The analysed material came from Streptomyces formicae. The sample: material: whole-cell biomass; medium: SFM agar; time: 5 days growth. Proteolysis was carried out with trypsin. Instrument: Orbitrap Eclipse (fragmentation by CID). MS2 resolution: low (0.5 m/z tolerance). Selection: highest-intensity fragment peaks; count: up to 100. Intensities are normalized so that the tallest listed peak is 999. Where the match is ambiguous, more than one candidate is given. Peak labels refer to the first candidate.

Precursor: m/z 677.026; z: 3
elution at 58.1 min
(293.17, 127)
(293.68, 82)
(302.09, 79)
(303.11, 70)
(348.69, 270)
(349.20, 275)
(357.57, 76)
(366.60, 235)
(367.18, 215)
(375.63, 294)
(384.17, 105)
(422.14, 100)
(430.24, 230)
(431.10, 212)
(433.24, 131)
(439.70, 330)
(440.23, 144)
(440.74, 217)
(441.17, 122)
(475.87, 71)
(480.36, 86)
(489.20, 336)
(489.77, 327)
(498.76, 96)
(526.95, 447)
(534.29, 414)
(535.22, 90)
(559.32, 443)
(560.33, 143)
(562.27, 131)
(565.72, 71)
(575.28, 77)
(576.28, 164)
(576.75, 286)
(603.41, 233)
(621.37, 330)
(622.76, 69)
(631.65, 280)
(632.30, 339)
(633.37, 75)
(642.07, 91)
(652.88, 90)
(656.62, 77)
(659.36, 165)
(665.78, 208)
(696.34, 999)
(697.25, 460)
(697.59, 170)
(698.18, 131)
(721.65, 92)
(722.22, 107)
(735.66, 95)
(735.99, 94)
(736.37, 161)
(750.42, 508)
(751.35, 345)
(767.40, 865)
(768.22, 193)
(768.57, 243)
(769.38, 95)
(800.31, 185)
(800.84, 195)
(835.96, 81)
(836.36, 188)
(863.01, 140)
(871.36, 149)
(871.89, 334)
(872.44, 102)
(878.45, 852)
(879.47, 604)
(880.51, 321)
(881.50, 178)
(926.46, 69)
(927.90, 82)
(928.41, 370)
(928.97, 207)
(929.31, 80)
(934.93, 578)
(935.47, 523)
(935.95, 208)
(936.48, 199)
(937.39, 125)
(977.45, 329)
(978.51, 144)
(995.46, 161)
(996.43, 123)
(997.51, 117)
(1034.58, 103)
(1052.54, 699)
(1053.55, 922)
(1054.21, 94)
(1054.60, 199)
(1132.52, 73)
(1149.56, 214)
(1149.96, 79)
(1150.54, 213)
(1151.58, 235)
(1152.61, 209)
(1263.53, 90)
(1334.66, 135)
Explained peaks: 430.24 y4+; 559.32 y5+ +E; 696.34 y6+ +H; 348.69 y6++; 767.40 y7+ +A; 995.46 y9+ +DL; 498.76 y9++; 1052.54 y10+ +G; 526.95 y10++; 1151.58 y11+ +V; 576.28 y11++; 433.24 b2+ +(tmtpro)-GA; 534.29 b3+ +T; 621.37 b4+ +S; 750.42 b5+ +E; 878.45 b6+ +Q; 977.45 b7+ +V; 1034.58 b8+ +G; 1149.56 b9+ +D; 575.28 b9++; 632.30 b10++ +L; 736.37 b12++ +AH; 800.31 b13++ +E; 835.96 b14++ +A; 871.89 b15++ +A; 928.41 b16++ +I; 1132.52 b9-NH3+; 622.76 b10-H2O++; 535.22 b3+ iso1; 560.33 y5+ iso1; 697.25 y6+ iso1; 768.22 y7+ iso1; 879.47 b6+ iso1; 978.51 b7+ iso1; 996.43 y9+ iso1; 1152.61 y11+ iso1
First choice: (tmtpro)-GATSEQVGDLAHEAAIR, probability 99%
Modifications: a TMTpro tag on the N-terminus
Elemental formula: C79[13C]7H142N24[15N]2O30
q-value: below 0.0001